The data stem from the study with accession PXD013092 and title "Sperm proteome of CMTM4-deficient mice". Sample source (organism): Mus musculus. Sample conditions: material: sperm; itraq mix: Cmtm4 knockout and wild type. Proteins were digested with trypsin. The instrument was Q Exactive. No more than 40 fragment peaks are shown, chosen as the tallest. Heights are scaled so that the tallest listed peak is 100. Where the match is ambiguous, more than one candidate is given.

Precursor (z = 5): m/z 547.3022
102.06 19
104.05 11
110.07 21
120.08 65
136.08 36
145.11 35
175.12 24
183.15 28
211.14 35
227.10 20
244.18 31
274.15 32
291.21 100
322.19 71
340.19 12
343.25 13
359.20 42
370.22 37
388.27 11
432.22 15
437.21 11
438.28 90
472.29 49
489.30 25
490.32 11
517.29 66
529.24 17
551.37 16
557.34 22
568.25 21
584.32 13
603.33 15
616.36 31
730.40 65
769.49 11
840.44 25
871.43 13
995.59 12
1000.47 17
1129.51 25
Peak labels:
291.21: y1 +K[iTRAQ4plex]
438.28: y2 +F
551.37: y3 +L
840.44: y11(2+)
370.22: b3 +[iTRAQ4plex]-GPA
517.29: b4 +F
616.36: b5 +V
730.40: b6 +N
489.30: a4
183.15: int PL-28
211.14: int PL
227.10: int PE
340.19: int IPE
432.22: int AFVN
871.43: int PENK[iTRAQ4plex]EE
102.06: imm E
120.08: imm F
145.11: intact tag
Top hit: [iTRAQ4plex]-GPAFVNPLIPENK[iTRAQ4plex]EEEELFK[iTRAQ4plex]
Reliability: 90%
Intensity explained: 57%
Bond coverage: 8 of 19
Protein match: Acyl-coenzyme A thioesterase 9, mitochondrial (Acot9, Q9R0X4)
Order not fixed by the main ion series: G1-A3, P7-I9, P10-E17